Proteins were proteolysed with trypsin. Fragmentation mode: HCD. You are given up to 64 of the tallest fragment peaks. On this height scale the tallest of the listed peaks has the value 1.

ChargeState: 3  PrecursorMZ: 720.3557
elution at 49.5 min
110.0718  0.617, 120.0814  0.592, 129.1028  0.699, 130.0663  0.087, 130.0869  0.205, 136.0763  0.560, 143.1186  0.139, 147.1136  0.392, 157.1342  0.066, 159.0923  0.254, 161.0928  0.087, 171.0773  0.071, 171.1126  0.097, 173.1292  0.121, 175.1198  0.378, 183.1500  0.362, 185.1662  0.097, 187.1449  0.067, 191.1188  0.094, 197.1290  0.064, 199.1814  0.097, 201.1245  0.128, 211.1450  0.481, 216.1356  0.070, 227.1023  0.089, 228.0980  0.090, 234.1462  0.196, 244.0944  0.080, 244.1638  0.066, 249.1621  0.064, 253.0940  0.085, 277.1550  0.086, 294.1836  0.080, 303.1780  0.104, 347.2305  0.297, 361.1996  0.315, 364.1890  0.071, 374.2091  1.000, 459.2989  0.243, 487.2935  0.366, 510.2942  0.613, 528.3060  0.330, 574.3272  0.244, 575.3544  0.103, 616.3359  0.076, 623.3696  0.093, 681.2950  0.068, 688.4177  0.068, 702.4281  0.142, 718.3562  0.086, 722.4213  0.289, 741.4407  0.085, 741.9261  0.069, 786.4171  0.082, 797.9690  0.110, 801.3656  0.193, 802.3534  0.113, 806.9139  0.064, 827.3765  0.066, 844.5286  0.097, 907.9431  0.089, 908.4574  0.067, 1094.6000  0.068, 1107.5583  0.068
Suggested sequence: TSGVSDYFAHDELHALAIGR
Match probability: 90%
Modifications: none; Elemental formula: C95H143N27O31; Theoretical neutral mass: 2158.0443 Da; Intensity explained: 22%; Bond coverage: 5 of 19
Fragment annotation: 110.0718 (immonium H), 120.0814 (immonium F), 136.0763 (immonium Y), 161.0928 (a2), 171.0773 (b2-H2O), 175.1198 (y1), 228.0980 (b3-H2O), 616.3359 (y11++), 806.9139 (y14++), 907.9431 (y16++), 1094.6000 (y10)